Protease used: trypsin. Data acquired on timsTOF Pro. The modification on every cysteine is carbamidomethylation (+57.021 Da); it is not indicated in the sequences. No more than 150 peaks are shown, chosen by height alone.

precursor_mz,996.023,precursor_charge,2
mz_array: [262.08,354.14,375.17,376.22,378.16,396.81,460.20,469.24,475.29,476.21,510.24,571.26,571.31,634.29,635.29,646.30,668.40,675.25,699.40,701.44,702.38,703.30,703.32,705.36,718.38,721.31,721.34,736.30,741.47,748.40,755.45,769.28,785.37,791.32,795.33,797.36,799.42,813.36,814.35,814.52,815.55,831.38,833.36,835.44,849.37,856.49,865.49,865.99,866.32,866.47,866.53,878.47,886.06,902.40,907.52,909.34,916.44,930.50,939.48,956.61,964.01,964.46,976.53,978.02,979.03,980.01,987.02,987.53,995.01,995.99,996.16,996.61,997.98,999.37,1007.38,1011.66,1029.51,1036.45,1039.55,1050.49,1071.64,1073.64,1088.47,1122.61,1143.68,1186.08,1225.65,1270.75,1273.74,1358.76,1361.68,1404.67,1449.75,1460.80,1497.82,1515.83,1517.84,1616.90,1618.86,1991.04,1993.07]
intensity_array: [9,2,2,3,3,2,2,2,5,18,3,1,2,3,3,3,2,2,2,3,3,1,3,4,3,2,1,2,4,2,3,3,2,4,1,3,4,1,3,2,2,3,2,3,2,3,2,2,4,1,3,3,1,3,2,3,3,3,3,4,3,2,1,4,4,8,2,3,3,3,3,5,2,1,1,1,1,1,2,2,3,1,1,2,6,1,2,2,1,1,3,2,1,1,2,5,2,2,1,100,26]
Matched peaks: 262.08 = b(2) | 375.17 = b(3) | 376.22 = y(4) | 475.29 = y(5) | 476.21 = b(4) | 634.29 = b(6) | 701.44 = y(7) | 703.32 = b(7)-H2O | 721.31 = b(7) | 814.52 = y(8) | 831.38 = b(8)-H2O | 849.37 = b(8) | 856.49 = y(18)-H2O^2 | 865.49 = y(18)^2 | 865.99 = y(18)^2 iso1 | 902.40 = b(9)-H2O | 930.50 = y(19)-NH3^2 | 956.61 = y(10) | 987.02 = precursor-H2O^2 | 987.53 = precursor-H2O^2 iso1 | 1071.64 = y(11) | 1088.47 = b(11)-H2O | 1270.75 = y(13) | 1497.82 = y(16)-H2O | 1515.83 = y(16) | 1616.90 = y(17) | 1991.04 = precursor
Proposed peptide: NM(+15.99)ITGTSQADAALLIVSAAK
Estimated probability: 99%
Chemical formula: C84H147N23O30S; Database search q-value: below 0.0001; Observed mass: 1990.031 Da